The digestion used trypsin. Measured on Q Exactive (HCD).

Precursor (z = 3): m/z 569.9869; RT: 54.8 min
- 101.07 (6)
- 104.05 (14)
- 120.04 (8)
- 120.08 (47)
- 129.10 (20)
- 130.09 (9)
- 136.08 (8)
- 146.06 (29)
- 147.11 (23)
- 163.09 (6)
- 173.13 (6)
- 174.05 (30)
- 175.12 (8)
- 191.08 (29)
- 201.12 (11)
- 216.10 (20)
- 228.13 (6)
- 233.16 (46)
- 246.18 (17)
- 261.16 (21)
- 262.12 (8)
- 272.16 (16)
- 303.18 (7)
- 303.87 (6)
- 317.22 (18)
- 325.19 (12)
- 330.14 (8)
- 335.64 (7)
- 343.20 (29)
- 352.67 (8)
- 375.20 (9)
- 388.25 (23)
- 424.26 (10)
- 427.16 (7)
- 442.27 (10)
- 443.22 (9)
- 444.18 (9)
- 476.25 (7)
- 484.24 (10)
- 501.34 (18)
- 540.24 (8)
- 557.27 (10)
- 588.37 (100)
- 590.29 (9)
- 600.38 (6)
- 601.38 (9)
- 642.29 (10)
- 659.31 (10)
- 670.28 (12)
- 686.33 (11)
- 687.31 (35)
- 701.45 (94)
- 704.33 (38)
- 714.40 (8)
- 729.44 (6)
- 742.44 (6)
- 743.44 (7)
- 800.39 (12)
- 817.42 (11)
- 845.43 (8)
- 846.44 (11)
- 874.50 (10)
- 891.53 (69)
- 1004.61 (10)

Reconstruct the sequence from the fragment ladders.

The precursor at m/z 569.9869, charge 3+, has a neutral mass of 1706.939 Da.

Take water plus a proton (19.018) as the start and read the y series from the C-terminus:
y1 147.11: +128.09 = K
y2 246.18: +99.07 = V
y3 317.22: +71.04 = A
y4 388.25: +71.03 = A
y5 501.34: +113.09 = L/I
y6 588.37: +87.03 = S
y7 701.45: +113.08 = L/I
y8 891.53: +190.08 = W(+3.99)
y9 1004.61: +113.08 = L/I
Beyond the last y ion, up to the whole peptide (MH+): 703.34 = a gap (residues unknown)

b series from the N-terminal end, starting value H+ (1.007):
b2 261.16: +260.15 = maybe F + L/I; order not shown
b3 375.20: +114.04 = N
b4 476.25: +101.05 = T
b5 590.29: +114.04 = N
b6 704.33: +114.04 = N
b7 817.42: +113.09 = L/I

Combined: (260.15 Da)NTNNLW[Trp->Kynurenin]LSLAAVK. These steps give only the mass of each gap. I and L are not distinguished.

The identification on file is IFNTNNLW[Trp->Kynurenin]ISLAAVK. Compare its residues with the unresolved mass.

IF accounts for the 260.15 gap (calc. 260.152).
Calculated mass 1706.936 Da; observed 1706.939 Da.

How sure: highly likely
Peak labels:
120.08	imm. F
129.10	y1-H2O
130.09	y1-NH3
147.11	y1
173.13	int. IS-CO
201.12	int. IS
216.10	int. NT
228.13	int. NL
233.16	a2
246.18	y2
261.16	b2
262.12	int. FN
272.16	int. SLA
317.22	y3
330.14	int. NTN
343.20	int. SLAA
375.20	b3
388.25	y4
443.22	int. TNNL
444.18	int. NTNN
476.25	b4
501.34	y5
588.37	y6
590.29	b5
686.33	b6-H2O
687.31	b6-NH3
701.45	y7
704.33	b6
800.39	b7-NH3
817.42	b7
874.50	y8-NH3
891.53	y8
1004.61	y9